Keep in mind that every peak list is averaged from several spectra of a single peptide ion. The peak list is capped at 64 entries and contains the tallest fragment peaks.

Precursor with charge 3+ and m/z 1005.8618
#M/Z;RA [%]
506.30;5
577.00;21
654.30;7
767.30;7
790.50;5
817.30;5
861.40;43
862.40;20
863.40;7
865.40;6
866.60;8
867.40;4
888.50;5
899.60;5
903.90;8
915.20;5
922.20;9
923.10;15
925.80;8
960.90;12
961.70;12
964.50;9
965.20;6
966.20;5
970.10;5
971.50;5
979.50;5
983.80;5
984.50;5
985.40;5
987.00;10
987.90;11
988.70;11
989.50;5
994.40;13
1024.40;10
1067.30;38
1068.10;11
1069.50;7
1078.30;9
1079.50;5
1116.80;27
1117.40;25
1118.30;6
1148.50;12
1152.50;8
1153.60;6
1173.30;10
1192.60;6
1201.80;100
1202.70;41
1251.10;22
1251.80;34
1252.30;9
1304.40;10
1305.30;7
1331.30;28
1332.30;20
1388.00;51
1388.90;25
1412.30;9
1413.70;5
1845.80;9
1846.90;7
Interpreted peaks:
mz,ion
506.30,y4
577.00,y9^2
654.30,b6-NH3
790.50,y13^2
861.40,y7
862.40,y7+i
865.40,b8-H2O
903.90,y15^2
925.80,y24^3
960.90,y16^2
964.50,b9-H2O
1024.40,y8
1067.30,y18^2
1078.30,b19^2
1116.80,y19^2
1152.50,y9
1153.60,y9+i
1173.30,y20^2
1201.80,y21^2
1251.10,y22^2
1304.40,b23-H2O^2
1331.30,y23^2
1388.00,y24^2
1412.30,b25-H2O^2
Best candidate: QILC[Carbamidomethyl]VGLVVLDIINVVDKYPEEDTDR
Posterior probability: 99%
Alternative assignments: none close
Molecular formula: C133H219N33O44S | Calculated mass: 3014.5634 Da | Species: Rattus norvegicus | Order not shown by the fragments: Q1-I2, V9-L10, N14-D17, P20-E22, D23-R26

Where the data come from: Sample species: Rattus norvegicus. Frag. method: CID. Fragment m/z values are accurate only to about 0.5.